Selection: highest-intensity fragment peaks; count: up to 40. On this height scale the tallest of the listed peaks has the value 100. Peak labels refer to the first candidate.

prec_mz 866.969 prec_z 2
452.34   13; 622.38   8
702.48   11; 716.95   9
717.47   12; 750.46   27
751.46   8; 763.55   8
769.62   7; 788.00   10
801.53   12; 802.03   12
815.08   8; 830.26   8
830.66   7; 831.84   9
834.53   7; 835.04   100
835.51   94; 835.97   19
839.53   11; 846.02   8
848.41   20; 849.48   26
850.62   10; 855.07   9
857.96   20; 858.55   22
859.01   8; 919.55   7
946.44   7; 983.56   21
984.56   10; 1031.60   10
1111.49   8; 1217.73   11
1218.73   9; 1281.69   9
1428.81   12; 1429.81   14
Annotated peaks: 702.48 -> y5; 983.56 -> y8 +PAL; 1111.49 -> y9 +Q; 1281.69 -> y11 +GL; 452.34 -> b1 +(+304.21)-F; 622.38 -> b3 +GL; 750.46 -> b4 +Q; 1031.60 -> b7 +PAL; 1217.73 -> b8 +W; 830.66 -> b5-17; 857.96 -> precursor-18(2+); 751.46 -> b4+i; 984.56 -> y8+i; 1218.73 -> b8+i
Putative peptide: (+304.21)-FGLQPALWPM(+15.99)PR - 0.99
PTMs: an iTRAQ 8-plex tag on the N-terminus and oxidation on M10
Molecular formula: C75[13C]7H125N20[15N]O18S
Calculated mass: 1731.9437 Da
Intensity explained: 27%
Neutral mass: 1731.923 Da
Termini: one end was not made by the enzyme

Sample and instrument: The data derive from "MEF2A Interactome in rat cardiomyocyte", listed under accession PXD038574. Taxonomy: Rattus norvegicus. Recorded for this sample: strain: Sprague Dawley; material: primary neonatal cardiomyocytes; treatment: anti-Flag immunoprecipitation; medium: DMEM/F12 with 10% fetal bovine serum; mixed conditions: 3 Flag-MEF2A transfected and 3 non-transfected control IPs. Enzyme: trypsin. Spectra were acquired by CID fragmentation; the instrument was Orbitrap Fusion. The fragment scans are low resolution (about ±0.5 m/z).